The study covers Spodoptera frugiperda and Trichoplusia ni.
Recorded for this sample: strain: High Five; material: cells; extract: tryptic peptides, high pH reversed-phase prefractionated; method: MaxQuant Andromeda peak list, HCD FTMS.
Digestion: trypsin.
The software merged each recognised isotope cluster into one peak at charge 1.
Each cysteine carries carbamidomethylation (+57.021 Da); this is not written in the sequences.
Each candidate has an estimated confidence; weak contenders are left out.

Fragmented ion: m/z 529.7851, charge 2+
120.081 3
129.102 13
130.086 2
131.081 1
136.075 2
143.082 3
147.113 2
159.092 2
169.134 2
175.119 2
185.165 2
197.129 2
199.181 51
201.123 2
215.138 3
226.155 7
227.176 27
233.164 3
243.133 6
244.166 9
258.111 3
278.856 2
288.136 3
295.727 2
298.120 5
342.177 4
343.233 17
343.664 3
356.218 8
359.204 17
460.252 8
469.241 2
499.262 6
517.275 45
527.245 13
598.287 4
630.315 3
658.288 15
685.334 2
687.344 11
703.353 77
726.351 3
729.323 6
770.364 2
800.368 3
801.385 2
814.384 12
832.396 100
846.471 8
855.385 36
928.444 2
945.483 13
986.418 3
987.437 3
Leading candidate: ILEWGTPSR
Estimated probability: 50%
Lower-ranked matches: LLEWGTPSR 50%
Mass alone cannot separate the I and L versions.
Observed mass: 1057.556 Da
Fragment assignments for the first candidate: 832.40 is y7; 703.35 is y6; 199.18 is a2; 517.28 is y5; 227.18 is b2; 359.20 is y3; 945.48 is y8; 814.38 is y7-H2O; 460.25 is y4; 356.22 is b3; 499.26 is y5-H2O; 243.13 is int(LE); 342.18 is y3-NH3; 343.66 is y6-NH3²⁺; 215.14 is int(LE-CO); 175.12 is y1; 159.09 is immonium W